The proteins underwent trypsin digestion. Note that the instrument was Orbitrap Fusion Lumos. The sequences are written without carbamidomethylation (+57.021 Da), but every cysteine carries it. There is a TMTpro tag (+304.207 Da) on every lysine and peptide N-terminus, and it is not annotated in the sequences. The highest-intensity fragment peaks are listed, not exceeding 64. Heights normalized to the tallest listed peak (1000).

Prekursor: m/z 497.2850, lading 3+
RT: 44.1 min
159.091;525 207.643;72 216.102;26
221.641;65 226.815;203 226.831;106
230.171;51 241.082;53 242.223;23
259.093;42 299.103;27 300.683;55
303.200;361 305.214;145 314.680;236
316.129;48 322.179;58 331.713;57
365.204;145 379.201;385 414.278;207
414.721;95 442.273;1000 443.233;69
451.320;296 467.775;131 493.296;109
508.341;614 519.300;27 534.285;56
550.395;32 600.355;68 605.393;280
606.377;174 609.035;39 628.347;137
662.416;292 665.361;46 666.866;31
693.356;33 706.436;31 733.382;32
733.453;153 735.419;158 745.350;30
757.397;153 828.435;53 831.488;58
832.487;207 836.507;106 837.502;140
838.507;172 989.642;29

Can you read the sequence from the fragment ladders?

At charge 3+, a precursor m/z of 497.2850 gives a neutral mass of 1488.833 Da.

For the y series, read from the C-terminus and start from water plus a proton (19.018):
y1 451.320: +432.302 = K(+304.21)
y2 508.341: +57.021 = G
y3 605.393: +97.052 = P
y4 662.416: +57.023 = G
y5 733.453: +71.037 = A
What remains between the final y ion and the whole peptide (MH+)? 756.39 = residues left unassigned

Reading from the N-terminal end, the b series starts at a proton (1.007):
b1 442.273: +441.266 = H with the terminal +304.21
b2 628.347: +186.074 = W
b3 757.397: +129.050 = a gap consistent with E
b4 828.435: +71.038 = A

Combined: HW{129.050}AGPGK. These steps give only the mass of each gap.

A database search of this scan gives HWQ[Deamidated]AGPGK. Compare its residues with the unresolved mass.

The gap of 129.050 is Q[Deamidated], calculated 129.043.
Calculated mass 1488.833 Da; observed 1488.833 Da.

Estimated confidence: 0.99
Annotated peaks: immonium W at 159.091, b(1)²⁺ at 221.641, y(3)²⁺ at 303.200, cleaved tag at 305.214, b(2)²⁺ at 314.680, int(WQ[Deamidated]) at 316.129, y(4)²⁺ at 331.713, b(3)²⁺ at 379.201, a(1) at 414.278, b(4)²⁺ at 414.721, b(1) at 442.273, b(5)²⁺ at 443.233, y(1) at 451.320, y(2) at 508.341, a(2) at 600.355, y(3) at 605.393, b(2) at 628.347, y(4) at 662.416, y(5) at 733.453, b(3) at 757.397, b(4) at 828.435